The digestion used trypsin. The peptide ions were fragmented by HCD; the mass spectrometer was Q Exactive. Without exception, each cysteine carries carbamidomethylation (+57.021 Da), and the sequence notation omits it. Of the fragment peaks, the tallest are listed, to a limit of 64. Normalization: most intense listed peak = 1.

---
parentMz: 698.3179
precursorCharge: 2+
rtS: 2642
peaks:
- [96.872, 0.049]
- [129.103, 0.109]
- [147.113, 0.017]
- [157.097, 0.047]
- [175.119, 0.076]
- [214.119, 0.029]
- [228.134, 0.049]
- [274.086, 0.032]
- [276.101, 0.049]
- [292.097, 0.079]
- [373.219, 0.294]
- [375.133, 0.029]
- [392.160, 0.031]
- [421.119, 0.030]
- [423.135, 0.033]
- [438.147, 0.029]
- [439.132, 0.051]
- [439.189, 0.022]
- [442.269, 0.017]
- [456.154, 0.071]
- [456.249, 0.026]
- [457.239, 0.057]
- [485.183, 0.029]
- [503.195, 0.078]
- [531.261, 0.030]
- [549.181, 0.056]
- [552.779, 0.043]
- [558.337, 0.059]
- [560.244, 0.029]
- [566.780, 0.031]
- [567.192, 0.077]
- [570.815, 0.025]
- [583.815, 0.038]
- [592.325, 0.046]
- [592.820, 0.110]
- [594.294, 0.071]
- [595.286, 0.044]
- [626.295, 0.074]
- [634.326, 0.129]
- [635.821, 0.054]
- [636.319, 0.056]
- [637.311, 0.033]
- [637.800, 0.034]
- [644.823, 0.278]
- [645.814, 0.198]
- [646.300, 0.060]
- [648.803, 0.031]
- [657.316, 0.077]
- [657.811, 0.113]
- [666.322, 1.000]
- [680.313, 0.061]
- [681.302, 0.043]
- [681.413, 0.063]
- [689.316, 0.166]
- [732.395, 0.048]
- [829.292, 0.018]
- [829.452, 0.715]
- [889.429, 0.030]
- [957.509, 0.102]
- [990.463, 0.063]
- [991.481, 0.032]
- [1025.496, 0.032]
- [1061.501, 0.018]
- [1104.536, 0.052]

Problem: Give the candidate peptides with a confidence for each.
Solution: GSM[Oxidation]M[Oxidation]QPSSGKPTR (prob. 0.90)

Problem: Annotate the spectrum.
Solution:
y1	175.119
b3-H2O	274.086
b3	292.097
y3	373.219
b4-CH4SO	375.133
b4-H2O	421.119
internal M[Oxidation]M[Oxidation]Q	423.135
b4	439.132
internal PSSGK	457.239
b5-CH4SO	503.195
b5-H2O	549.181
y10(2+)	552.779
y5	558.337
b5	567.192
y11-CH4SO(2+)	594.294
y11(2+)	626.295
precursor-CH4SO(2+)	666.322
precursor-H2O(2+)	689.316
y7	732.395
y8	829.452
y9	957.509
y10	1104.536

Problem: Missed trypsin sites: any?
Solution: Zero missed sites.

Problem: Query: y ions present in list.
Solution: y1, y3, y5, y7, y8, y9, y10 and y11.

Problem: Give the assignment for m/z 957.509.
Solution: m/z 957.509 is labelled y9, which refers to the last 9 residues (QPSSGKPTR), charge 1+.

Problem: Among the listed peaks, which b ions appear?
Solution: b3, b4 and b5.